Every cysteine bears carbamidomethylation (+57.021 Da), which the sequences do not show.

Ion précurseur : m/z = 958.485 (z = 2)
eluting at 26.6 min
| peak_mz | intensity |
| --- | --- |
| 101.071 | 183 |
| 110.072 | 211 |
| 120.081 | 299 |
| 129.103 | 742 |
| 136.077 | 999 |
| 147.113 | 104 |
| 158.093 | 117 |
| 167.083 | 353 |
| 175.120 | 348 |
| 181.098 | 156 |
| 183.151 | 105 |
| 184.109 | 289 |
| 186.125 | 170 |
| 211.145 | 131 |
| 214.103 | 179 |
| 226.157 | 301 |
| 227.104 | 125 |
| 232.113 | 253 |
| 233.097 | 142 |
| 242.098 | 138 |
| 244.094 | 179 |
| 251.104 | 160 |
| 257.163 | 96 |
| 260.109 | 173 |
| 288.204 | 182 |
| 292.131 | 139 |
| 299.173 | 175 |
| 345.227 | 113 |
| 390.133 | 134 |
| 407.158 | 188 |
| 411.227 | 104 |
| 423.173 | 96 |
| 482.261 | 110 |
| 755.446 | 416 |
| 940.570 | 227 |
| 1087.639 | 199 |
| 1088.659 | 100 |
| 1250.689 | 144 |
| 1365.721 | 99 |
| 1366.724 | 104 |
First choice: QMYQDYFGKPLAEAVR
Chance of being right: 99%
PTMs: none
Molecular formula: C87H130N22O25S
Share of listed intensity explained: 64%
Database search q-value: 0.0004
Fragment ions:
* 136.077 = imm. Y
* 755.446 = y7
* 175.120 = y1
* 226.157 = int KP
* 120.081 = imm. F
* 232.113 = a2
* 940.570 = y9
* 1087.639 = y10
* 407.158 = int YQD
* 101.071 = a1
* 244.094 = int QD
* 260.109 = b2
* 186.125 = int GK
* 1250.689 = y11
* 292.131 = int YQ
* 242.098 = b2-H2O
* 211.145 = int PL
* 158.093 = y1-NH3
* 345.227 = y3
* 482.261 = int PLAEA
* 183.151 = int PL-CO
* 1366.724 = y12 13C
* 411.227 = int PLAE
* 1365.721 = y12
* 423.173 = b3
* 257.163 = y2-NH3

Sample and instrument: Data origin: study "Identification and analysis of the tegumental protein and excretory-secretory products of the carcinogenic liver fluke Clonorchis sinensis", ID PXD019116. The study covers Rattus norvegicus and Clonorchis sinensis. Digestion enzyme: trypsin. Instrument: LTQ Orbitrap Elite.